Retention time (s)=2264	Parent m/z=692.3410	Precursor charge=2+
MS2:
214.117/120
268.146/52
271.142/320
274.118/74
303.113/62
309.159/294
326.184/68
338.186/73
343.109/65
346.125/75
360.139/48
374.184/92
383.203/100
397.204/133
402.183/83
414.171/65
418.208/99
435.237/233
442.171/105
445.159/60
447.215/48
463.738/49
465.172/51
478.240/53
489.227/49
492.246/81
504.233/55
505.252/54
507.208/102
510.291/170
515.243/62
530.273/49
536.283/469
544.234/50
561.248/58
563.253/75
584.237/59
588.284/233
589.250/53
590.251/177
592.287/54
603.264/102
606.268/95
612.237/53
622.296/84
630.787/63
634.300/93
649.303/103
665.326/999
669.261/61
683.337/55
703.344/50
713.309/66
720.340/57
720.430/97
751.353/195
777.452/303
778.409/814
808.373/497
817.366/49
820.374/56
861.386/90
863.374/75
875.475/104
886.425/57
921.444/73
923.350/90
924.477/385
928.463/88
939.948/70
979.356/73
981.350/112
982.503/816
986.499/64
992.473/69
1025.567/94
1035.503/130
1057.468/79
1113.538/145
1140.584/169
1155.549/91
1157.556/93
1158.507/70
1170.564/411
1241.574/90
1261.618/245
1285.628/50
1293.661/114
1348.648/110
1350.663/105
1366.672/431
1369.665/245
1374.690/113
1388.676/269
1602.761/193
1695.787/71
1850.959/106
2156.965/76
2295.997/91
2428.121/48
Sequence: VNGMGFIETPYR [near certain]
Theoretical neutral mass: 1382.6653 Da; Intensity explained: 37%; Backbone bonds with an ion: 8 of 11; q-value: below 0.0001; Protein match: DNA-directed RNA polymerase subunit beta (rpoB, A5FIJ3); Protein's organism: Flavobacterium johnsoniae; Order not fixed by the main ion series: V1-N2, G5-F6, Y11-R12
Peaks accounted for: b2+ = 214.117, b3+ = 271.142, internal NGM = 303.113, y2+ = 338.186, a4+ = 374.184, b4+ = 402.183, y3-NH3+ = 418.208, y3+ = 435.237, b5-NH3+ = 442.171, y4+ = 536.283, b6-NH3+ = 589.250, b6+ = 606.268, y11-NH3++ = 634.300, y5+ = 665.326, prec-H2O++ = 683.337, y6+ = 778.409, y8+ = 982.503, y9+ = 1113.538, y10+ = 1170.564
Looks chimeric with: HHSSQGGIKDVNLNDEFYDTGLNIGYGQNNR [z=5] - y5+ = 588.284, y6+ = 751.353, y7+ = 808.373, y9+ = 1035.503, b15+ = 1602.761, b19+ = 2156.965, b22+ = 2428.121

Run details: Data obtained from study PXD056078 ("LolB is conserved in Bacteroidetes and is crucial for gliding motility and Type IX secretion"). The sample was prepared from Flavobacterium johnsoniae. Outer membrane fractions of Flavobacterium johnsoniae wild type and lolA1 or lolB1 deletion strains grown in rich CYE medium were compared by label-free proteomics. The aim was to see which outer membrane proteins and lipoproteins, especially gliding and Type IX secretion components, depend on LolA1 and LolB1. Proteins were cut into peptides with trypsin. Mass spectrometer used: timsTOF Pro.